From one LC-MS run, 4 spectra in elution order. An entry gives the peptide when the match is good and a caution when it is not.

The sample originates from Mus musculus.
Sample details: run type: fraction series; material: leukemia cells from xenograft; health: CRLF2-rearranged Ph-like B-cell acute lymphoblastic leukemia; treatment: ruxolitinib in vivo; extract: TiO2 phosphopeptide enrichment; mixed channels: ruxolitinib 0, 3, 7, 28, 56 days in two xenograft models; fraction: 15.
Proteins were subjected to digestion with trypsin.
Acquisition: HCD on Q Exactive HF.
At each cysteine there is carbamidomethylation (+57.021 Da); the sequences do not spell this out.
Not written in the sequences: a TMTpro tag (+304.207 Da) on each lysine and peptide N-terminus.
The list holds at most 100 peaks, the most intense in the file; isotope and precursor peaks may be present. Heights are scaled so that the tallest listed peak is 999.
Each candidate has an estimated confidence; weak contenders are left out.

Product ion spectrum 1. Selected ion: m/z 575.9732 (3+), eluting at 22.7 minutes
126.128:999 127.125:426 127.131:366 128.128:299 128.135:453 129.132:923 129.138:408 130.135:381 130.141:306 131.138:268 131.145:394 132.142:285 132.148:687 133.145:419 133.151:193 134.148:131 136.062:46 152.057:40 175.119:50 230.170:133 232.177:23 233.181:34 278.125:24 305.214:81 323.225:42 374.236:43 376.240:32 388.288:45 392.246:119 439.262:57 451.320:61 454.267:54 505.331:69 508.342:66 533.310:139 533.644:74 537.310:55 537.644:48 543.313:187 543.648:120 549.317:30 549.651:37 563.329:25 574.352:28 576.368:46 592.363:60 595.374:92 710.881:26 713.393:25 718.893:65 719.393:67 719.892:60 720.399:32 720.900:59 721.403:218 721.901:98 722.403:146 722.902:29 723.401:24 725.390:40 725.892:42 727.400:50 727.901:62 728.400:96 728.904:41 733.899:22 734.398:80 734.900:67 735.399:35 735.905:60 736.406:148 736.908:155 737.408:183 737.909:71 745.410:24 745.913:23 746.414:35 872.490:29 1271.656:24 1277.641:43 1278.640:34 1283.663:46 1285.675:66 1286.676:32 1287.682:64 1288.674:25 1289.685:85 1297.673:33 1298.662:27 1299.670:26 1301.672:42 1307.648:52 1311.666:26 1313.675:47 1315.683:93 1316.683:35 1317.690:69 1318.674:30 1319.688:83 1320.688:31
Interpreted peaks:
- y1 +K, 451.320
- y2 +G, 508.342
- y3 +S, 595.374
- y4++ +R, 376.240
- b1 +S, 392.246
- b2 +I, 505.331
- b3 +S, 592.363
- b4 +E, 721.403
- y6-H3PO4++, 454.267
- b3-H2O, 574.352
- precursor-H3PO4+++, 543.313
- whole tag, 305.214
- reporter, 126.128
- reporter, 127.125
- reporter, 127.131
- reporter, 128.128
- reporter, 128.135
- reporter, 129.132
- reporter, 129.138
- reporter, 130.135
- reporter, 130.141
- reporter, 131.138
- reporter, 131.145
- reporter, 132.142
- reporter, 132.148
- reporter, 133.145
- reporter, 133.151
- reporter, 134.148
- precursor-H3PO4+++ iso1, 543.648
- b4 iso1, 722.403
- b4 iso2, 723.401
Peptide: SISESS[Phospho]RSGK (favoured); SISES[Phospho]SRSGK (outside chance)
Localization is not certain.
Source protein: Pinin (Pnn, O35691) | Measured neutral mass: 1724.898 Da

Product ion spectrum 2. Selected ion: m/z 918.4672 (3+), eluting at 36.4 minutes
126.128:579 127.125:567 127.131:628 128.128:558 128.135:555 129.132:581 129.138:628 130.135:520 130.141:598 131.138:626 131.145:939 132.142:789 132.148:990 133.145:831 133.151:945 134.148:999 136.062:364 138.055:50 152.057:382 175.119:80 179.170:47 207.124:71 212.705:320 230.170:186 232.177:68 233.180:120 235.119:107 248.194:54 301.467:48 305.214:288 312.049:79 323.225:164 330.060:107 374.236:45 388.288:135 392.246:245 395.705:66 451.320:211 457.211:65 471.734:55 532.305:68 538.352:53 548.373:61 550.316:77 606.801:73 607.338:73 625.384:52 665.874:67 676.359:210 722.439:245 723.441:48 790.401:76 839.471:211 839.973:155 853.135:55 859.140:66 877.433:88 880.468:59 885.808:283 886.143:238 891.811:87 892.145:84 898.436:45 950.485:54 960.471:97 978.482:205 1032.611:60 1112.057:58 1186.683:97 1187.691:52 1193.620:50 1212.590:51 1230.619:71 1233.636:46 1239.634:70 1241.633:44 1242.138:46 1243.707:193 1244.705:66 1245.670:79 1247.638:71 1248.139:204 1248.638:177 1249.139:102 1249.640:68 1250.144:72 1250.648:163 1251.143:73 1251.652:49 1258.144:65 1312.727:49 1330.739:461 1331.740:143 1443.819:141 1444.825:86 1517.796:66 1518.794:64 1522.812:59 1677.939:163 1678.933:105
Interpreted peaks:
- y1 +K, 451.320
- y2 +S, 538.352
- y3 +S, 625.384
- y4 +P, 722.439
- y7 +PGR, 1032.611
- y9 +PG, 1186.683
- y10 +G, 1243.707
- y11 +S, 1330.739
- y11++, 665.874
- y12 +I, 1443.819
- y14 +PH, 1677.939
- y14++, 839.471
- b1 +S, 392.246
- b3 +GT, 550.316
- b4 +G, 607.338
- y11-H2O, 1312.727
- b3-H2O, 532.305
- b5-H3PO4, 676.359
- b7-H3PO4, 790.401
- b8-H3PO4, 877.433
- b9-H3PO4, 978.482
- b11-H3PO4, 1212.590
- b11-H3PO4++, 606.801
- precursor-H3PO4+++, 885.808
- internal PH-CO, 207.124
- internal PH, 235.119
- whole tag, 305.214
- reporter, 126.128
- reporter, 127.125
- reporter, 127.131
- reporter, 128.128
- reporter, 128.135
- reporter, 129.132
- reporter, 129.138
- reporter, 130.135
- reporter, 130.141
- reporter, 131.138
- reporter, 131.145
- reporter, 132.142
- reporter, 132.148
- reporter, 133.145
- reporter, 133.151
- reporter, 134.148
- y4 iso1, 723.441
- y14++ iso1, 839.973
- precursor-H3PO4+++ iso1, 886.143
- y9 iso1, 1187.691
- y10 iso1, 1244.705
- y11 iso1, 1331.740
- y12 iso1, 1444.825
- y14 iso1, 1678.933
Peptide: SGTGS[Phospho]GGSTPHISGPGPGRPSSK (secure)
PTMs: phosphorylation on S5 | Calculated monoisotopic mass: 2752.3791 Da | Mass error: +0.3 ppm | Source protein: BCL11 transcription factor A (Bcl11a, Q9QYE3) | Measured neutral mass: 2752.380 Da

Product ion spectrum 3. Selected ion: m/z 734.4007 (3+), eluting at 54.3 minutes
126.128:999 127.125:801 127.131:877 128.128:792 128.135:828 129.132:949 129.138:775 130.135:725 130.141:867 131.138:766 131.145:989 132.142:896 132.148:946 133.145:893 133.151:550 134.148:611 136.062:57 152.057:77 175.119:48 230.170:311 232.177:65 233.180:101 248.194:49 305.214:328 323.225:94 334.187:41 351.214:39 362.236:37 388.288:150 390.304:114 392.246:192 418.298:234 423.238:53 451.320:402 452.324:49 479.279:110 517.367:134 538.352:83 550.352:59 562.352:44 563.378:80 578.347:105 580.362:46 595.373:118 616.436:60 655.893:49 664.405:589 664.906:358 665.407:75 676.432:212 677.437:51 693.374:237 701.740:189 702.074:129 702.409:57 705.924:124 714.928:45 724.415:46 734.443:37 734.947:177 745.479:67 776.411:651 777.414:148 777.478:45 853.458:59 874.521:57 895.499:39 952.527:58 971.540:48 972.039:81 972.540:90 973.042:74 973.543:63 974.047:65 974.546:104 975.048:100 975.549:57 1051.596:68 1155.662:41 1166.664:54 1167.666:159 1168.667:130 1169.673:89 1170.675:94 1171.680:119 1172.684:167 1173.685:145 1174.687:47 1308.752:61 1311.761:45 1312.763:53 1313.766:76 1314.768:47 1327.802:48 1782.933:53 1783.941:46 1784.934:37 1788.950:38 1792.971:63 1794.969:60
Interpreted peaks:
- y1 +K, 451.320
- y3 +PQ, 676.432
- y4 +T, 777.478
- y9, 1327.802
- y9++, 664.405
- b1 +S, 392.246
- b2 +S, 479.279
- b3 +V, 578.347
- b4 +D, 693.374
- y2-NH3, 562.352
- y9-NH3++, 655.893
- y10-H3PO4++, 705.924
- b5-H3PO4, 776.411
- a3, 550.352
- precursor-H3PO4+++, 701.740
- internal PPR, 351.214
- whole tag, 305.214
- reporter, 126.128
- reporter, 127.125
- reporter, 127.131
- reporter, 128.128
- reporter, 128.135
- reporter, 129.132
- reporter, 129.138
- reporter, 130.135
- reporter, 130.141
- reporter, 131.138
- reporter, 131.145
- reporter, 132.142
- reporter, 132.148
- reporter, 133.145
- reporter, 133.151
- reporter, 134.148
- y1 iso1, 452.324
- y9++ iso1, 664.906
- y9++ iso2, 665.407
- y3 iso1, 677.437
- precursor-H3PO4+++ iso1, 702.074
- precursor-H3PO4+++ iso2, 702.409
- b5-H3PO4 iso1, 777.414
Peptide: SSVDT[Phospho]PPRLSTPQK (secure)
PTMs: phosphorylation on T5 | Calculated monoisotopic mass: 2200.1750 Da | Mass error: +2.4 ppm | Source protein: Male-specific lethal 1 homolog (Msl1, Q6PDM1) | Measured neutral mass: 2200.180 Da

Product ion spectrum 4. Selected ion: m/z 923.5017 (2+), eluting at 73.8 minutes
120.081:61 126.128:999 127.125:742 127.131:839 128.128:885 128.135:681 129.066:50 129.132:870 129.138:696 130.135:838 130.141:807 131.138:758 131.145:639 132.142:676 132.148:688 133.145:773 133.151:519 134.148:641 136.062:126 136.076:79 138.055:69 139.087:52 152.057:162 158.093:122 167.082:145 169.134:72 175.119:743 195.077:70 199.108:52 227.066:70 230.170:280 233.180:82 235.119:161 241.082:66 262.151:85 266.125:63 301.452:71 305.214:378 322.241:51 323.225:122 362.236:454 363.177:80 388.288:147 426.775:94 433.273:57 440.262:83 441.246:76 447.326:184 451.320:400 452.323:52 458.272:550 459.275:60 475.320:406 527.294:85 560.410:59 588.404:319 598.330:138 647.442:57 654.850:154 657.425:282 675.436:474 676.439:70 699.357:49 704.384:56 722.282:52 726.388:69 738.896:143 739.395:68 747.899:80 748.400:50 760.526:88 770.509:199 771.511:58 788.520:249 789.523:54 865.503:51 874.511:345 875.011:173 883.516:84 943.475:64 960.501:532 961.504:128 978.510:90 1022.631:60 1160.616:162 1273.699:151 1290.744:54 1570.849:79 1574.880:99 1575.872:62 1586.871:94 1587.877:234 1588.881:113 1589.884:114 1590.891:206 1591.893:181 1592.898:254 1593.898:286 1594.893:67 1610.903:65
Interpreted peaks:
- y1 +R, 175.119
- y2 +S, 262.151
- y4 +PV, 458.272
- b1 +G, 362.236
- b2 +I, 475.320
- b3 +L, 588.404
- b4 +S, 675.436
- b5 +L, 788.520
- b7 +PH, 1022.631
- y1-NH3, 158.093
- y4-H2O, 440.262
- y4-NH3, 441.246
- y5-H3PO4, 527.294
- y6-H3PO4, 598.330
- y7-H3PO4, 726.388
- y9-H3PO4, 960.501
- y11-H3PO4, 1160.616
- y12-H3PO4, 1273.699
- b4-H2O, 657.425
- b5-H2O, 770.509
- b10-H3PO4, 1290.744
- a2, 447.326
- a3, 560.410
- a4, 647.442
- a5, 760.526
- precursor-H3PO4++, 874.511
- internal PH, 235.119
- internal HQ, 266.125
- internal PHQ, 363.177
- whole tag, 305.214
- reporter, 126.128
- reporter, 127.125
- reporter, 127.131
- reporter, 128.128
- reporter, 128.135
- reporter, 129.132
- reporter, 129.138
- reporter, 130.135
- reporter, 130.141
- reporter, 131.138
- reporter, 131.145
- reporter, 132.142
- reporter, 132.148
- reporter, 133.145
- reporter, 133.151
- reporter, 134.148
- y4 iso1, 459.275
- b4 iso1, 676.439
- b5-H2O iso1, 771.511
- b5 iso1, 789.523
- precursor-H3PO4++ iso1, 875.011
- y9-H3PO4 iso1, 961.504
Peptide: GILSLPHQAS[Phospho]PVSR (secure)
PTMs: phosphorylation on S10 | Calculated monoisotopic mass: 1844.9834 Da | Mass error: +2.9 ppm | Source protein: E3 SUMO-protein ligase PIAS1 (Pias1, O88907) | Measured neutral mass: 1844.989 Da